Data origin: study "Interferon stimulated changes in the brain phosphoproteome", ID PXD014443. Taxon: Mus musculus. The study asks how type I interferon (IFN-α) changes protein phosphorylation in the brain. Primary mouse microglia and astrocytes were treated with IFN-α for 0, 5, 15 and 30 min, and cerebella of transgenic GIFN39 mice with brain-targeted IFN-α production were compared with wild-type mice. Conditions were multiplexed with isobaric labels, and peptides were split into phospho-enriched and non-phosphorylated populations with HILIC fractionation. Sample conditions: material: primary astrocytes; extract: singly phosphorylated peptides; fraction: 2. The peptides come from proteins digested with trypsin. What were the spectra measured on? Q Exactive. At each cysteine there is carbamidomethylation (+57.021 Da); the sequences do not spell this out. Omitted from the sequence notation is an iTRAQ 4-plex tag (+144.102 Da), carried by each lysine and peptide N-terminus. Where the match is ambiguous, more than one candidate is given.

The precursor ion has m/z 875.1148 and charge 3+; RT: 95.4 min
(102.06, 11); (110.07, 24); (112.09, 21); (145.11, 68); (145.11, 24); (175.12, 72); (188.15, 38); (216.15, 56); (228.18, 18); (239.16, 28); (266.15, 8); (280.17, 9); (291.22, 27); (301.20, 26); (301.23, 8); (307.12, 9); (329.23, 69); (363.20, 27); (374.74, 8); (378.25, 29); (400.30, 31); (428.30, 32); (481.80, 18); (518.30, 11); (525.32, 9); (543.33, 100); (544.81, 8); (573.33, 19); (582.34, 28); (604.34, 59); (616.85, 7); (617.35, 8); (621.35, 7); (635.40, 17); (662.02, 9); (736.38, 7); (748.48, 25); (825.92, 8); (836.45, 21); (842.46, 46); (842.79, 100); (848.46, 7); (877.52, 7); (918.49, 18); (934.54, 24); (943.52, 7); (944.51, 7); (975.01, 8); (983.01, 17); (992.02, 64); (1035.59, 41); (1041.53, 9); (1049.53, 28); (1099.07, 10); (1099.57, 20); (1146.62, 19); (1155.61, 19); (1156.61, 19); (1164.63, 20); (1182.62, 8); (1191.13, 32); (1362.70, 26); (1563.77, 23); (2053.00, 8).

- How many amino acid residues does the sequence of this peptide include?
  19 amino acid residues.

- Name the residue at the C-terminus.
  It is arginine (R).

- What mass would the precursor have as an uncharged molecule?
  A neutral mass of 2622.323 Da follows from (m/z − 1.00728) × 3.

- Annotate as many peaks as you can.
  y1 +R = 175.12 | y3 +ST = 363.20 | y4 +K = 635.40 | y5 +L = 748.48 | y5^2+ = 374.74 | y6 +E = 877.52 | y7 +G = 934.54 | y8 +T = 1035.59 | y8^2+ = 518.30 | y9 +E = 1164.63 | b1 +A = 216.15 | b2 +L = 329.23 | b3 +V = 428.30 | b4 +D = 543.33 | b6^2+ +FK = 481.80 | b7^2+ +S = 525.32 | b8^2+ +N = 582.34 | y11-H3PO4 = 1362.70 | y13-H3PO4 = 1563.77 | y14-H3PO4^2+ = 918.49 | y15-H3PO4^2+ = 992.02 | y16-H3PO4^2+ = 1049.53 | y17-H3PO4^2+ = 1099.07 | y18-H3PO4^2+ = 1155.61 | b8-H2O^2+ = 573.33 | b9-H3PO4^2+ = 616.85 | a1 = 188.15 | a2 = 301.23 | a3 = 400.30 | precursor-H3PO4^3+ = 842.46 | int(FKSN) = 621.35 | immonium E = 102.06 | immonium R-NH3 = 112.09 | intact tag = 145.11 | b9-H3PO4^2+ isotope = 617.35 | precursor-H3PO4^3+ isotope = 842.79 | y17-H3PO4^2+ isotope = 1099.57

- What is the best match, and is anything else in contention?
  ALVDFKSNS(ph)EETGELKSTR, probability 98%

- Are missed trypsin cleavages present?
  The peptide has 2, after K6 and K16.

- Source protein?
  Coiled-coil domain-containing protein 86 (Ccdc86, Q9JJ89), residues 33 to 51.

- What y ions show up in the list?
  y1, y3, y4, y5, y6, y7, y8 and y9.